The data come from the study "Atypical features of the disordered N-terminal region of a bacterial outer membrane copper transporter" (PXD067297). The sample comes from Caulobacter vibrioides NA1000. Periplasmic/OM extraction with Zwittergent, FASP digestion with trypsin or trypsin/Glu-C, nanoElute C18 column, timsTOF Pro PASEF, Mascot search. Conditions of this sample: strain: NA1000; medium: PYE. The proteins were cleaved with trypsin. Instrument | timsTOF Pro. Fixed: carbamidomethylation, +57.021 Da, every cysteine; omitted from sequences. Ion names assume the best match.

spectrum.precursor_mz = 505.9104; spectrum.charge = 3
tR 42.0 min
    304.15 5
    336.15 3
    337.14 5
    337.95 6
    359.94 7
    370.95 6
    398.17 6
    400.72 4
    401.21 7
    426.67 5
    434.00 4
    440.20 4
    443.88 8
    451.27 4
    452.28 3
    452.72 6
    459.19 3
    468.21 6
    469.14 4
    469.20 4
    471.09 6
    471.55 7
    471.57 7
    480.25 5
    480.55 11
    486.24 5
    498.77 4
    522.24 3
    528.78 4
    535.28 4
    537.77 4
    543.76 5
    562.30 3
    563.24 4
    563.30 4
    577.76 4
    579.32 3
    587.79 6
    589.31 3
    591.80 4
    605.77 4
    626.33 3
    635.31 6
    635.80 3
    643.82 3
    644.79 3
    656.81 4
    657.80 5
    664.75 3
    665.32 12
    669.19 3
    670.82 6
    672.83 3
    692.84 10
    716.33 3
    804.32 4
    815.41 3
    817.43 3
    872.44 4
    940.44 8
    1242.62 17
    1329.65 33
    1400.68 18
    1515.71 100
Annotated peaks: no ion series assigned
Sequence: unassigned